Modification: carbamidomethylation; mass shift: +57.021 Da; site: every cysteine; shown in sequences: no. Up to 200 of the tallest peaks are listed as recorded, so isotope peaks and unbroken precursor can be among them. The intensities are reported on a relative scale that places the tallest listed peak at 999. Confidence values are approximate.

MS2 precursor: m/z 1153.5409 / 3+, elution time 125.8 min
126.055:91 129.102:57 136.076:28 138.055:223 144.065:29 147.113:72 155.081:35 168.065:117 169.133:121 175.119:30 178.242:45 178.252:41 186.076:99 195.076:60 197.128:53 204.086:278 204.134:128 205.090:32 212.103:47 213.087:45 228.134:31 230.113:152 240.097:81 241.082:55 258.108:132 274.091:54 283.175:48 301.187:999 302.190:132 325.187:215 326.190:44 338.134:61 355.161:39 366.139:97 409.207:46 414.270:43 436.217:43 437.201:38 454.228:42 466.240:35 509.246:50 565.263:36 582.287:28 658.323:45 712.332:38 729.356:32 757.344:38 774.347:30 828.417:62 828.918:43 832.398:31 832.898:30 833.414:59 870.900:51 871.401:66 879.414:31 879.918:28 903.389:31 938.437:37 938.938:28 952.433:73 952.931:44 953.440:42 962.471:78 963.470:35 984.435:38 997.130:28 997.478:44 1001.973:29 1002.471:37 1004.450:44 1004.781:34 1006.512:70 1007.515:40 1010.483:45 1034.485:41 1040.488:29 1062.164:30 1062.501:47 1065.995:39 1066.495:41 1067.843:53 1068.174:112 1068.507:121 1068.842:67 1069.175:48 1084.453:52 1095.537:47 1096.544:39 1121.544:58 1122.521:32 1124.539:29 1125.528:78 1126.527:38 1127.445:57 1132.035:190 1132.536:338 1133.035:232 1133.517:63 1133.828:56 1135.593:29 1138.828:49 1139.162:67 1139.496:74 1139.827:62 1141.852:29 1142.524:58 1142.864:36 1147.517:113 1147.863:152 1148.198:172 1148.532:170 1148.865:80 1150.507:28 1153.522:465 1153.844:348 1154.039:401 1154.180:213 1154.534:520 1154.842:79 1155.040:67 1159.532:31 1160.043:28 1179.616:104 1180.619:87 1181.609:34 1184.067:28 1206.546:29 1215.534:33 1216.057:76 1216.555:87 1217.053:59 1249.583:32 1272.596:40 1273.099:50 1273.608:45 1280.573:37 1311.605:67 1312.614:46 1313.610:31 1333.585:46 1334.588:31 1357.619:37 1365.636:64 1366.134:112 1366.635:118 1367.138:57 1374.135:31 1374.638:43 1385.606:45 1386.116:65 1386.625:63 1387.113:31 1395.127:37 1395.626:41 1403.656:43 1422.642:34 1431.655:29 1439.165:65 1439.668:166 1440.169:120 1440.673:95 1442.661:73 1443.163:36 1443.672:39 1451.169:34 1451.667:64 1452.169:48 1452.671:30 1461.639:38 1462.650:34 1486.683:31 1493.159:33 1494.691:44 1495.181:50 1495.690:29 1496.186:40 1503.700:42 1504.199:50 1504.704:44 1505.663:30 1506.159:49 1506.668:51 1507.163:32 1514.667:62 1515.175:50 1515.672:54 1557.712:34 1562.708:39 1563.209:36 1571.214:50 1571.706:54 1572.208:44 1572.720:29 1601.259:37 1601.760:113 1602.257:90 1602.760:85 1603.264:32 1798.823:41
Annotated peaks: none
Best candidate: no confident match
Measured neutral mass: 3457.601 Da

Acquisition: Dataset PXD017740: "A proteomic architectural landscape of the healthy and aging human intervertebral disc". The sample was sourced from Homo sapiens. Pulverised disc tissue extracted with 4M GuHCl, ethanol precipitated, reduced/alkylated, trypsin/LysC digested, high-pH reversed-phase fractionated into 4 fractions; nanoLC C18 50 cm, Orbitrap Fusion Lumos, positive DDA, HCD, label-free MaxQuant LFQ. Recorded for this sample: material: intervertebral disc; extract: 4M guanidine hydrochloride extract, tryptic peptides; fraction: high pH reversed-phase fraction 2. Enzyme: trypsin. Instrument: Orbitrap Fusion Lumos; fragmentation: HCD.